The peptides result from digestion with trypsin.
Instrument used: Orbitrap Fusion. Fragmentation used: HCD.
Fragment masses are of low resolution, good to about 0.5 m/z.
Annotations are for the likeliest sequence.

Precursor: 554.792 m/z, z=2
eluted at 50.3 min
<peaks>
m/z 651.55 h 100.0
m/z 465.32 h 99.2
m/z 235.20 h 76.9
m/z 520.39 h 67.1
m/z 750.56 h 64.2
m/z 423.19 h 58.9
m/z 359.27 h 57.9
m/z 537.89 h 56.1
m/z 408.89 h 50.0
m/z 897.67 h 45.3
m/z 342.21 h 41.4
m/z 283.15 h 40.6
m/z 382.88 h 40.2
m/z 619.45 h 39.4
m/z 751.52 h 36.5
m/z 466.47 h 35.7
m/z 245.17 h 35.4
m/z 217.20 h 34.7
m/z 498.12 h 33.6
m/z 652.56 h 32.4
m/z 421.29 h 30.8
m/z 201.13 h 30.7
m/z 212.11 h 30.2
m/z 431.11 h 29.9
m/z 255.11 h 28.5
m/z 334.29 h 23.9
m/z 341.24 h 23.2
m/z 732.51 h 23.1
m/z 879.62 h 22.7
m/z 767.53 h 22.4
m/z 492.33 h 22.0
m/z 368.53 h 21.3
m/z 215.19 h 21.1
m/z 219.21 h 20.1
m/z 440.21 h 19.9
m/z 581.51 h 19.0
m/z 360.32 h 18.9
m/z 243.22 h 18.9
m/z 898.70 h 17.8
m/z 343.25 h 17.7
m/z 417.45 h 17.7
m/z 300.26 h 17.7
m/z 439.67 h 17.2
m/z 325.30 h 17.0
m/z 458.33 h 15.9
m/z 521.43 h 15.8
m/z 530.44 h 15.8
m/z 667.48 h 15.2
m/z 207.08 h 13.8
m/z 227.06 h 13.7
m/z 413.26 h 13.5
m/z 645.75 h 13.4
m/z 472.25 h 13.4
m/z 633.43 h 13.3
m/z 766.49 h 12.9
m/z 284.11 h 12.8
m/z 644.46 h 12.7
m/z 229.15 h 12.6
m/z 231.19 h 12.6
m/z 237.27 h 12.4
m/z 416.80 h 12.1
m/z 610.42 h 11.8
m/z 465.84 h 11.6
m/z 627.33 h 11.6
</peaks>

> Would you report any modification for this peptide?
None.

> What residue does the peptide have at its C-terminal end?
Leucine or isoleucine [L/I].

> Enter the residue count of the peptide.
10 residues in total.

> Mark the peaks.
m/z 212.11: b2
m/z 231.19: y2
m/z 341.24: b3-H2O
m/z 342.21: b3-NH3
m/z 359.27: b3
m/z 360.32: b3 isotope
m/z 368.53: y3
m/z 458.33: b4
m/z 465.32: y4
m/z 498.12: y9²⁺
m/z 627.33: b6-NH3
m/z 633.43: y6-H2O
m/z 644.46: b6
m/z 651.55: y6
m/z 652.56: y6 isotope
m/z 732.51: y7-H2O
m/z 750.56: y7
m/z 751.52: y7 isotope
m/z 879.62: y8-H2O
m/z 897.67: y8
m/z 898.70: y8 isotope

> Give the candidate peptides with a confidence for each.
#1 NPFVGEPHVL, secure, 99%

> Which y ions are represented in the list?
y2, y3, y4, y6, y7, y8 and y9.

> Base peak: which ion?
Identity of m/z 651.55: y6 - the last 6 residues (GEPHVL), charge 1+.